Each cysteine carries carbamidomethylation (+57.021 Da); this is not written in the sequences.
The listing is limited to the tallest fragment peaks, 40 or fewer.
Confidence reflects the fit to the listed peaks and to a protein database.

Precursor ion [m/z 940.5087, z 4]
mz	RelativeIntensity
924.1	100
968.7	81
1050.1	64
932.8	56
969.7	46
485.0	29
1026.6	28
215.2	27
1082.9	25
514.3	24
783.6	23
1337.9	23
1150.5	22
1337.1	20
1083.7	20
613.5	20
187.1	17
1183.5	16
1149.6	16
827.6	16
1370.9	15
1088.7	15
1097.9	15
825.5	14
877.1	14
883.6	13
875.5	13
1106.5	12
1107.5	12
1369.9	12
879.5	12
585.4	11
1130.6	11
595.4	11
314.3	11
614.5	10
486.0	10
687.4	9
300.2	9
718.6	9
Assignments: 687.4 (y6), 968.7 (y9 +PIA), 485.0 (y9^2+), 1369.9 (y13), 783.6 (y15^2+ +PV), 1337.1 (y25^2+), 1082.9 (y30^3+), 1106.5 (y31^3+ +A), 1149.6 (y32^3+ +E), 215.2 (b2 +TL), 314.3 (b3 +V), 514.3 (b5 +EA), 613.5 (b6 +V), 1097.9 (b20^2+), 595.4 (b6-18), 1088.7 (b20-18^2+), 1337.9 (b25-18^2+), 187.1 (a2), 585.4 (a6 or y11^2+), 614.5 (b6 M+1), 969.7 (y9 M+1)
Peptide: TLVEAVAENCPNAFIHIISNPVNSTVPIAAEVLKK
ID confidence: very likely, 90%
PTMs: only the fixed ones; Chemical formula: C168H276N44O51S; Calculated mass: 3758.0077 Da; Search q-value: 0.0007

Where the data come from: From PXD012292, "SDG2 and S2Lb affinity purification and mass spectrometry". The sample was taken from Arabidopsis thaliana. Experimental condition: material: seedlings; time: 10 days old. Digestion enzyme: trypsin. The instrument was Orbitrap Fusion. Expect fragment mass errors of up to 0.5 m/z.